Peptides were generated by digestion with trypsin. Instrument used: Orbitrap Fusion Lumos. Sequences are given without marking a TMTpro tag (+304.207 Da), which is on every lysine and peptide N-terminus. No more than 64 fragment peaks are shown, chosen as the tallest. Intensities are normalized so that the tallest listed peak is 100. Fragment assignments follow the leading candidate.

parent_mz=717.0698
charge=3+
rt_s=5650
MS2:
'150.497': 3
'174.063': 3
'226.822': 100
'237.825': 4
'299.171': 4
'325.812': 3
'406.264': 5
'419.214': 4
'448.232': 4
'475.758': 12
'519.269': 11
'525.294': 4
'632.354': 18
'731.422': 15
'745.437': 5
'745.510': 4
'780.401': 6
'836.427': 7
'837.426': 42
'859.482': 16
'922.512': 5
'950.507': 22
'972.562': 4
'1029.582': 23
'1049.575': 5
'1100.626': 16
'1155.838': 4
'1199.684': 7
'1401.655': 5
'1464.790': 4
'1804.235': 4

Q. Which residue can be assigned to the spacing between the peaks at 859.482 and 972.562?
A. The interval measures 113.080 and matches leucine or isoleucine (L/I), residue mass 113.084.

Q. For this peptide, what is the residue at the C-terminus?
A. R, that is, arginine.

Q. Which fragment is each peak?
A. internal GLQ 299.171, b(1) 406.264, y(4) 448.232, y(5) 519.269, y(6) 632.354, y(7) 731.422, b(5) 780.401, b(6) 837.426, y(8) 859.482, a(7) 922.512, b(7) 950.507, y(9) 972.562, y(10) 1029.582, b(8) 1049.575, y(11) 1100.626, y(12) 1199.684

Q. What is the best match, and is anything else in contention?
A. TTTGDGIVAGLQVLAAMAR
Probability: 0.99

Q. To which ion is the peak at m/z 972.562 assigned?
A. m/z 972.562 is assigned as y(9), that is, the last 9 residues (LQVLAAMAR), charge 1+.

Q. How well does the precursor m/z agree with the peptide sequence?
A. Calculated m/z 717.0705 implies an error of -1.0 ppm.

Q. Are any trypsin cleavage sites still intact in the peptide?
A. There are none.

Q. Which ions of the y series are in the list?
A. y4, y5, y6, y7, y8, y9, y10, y11 and y12.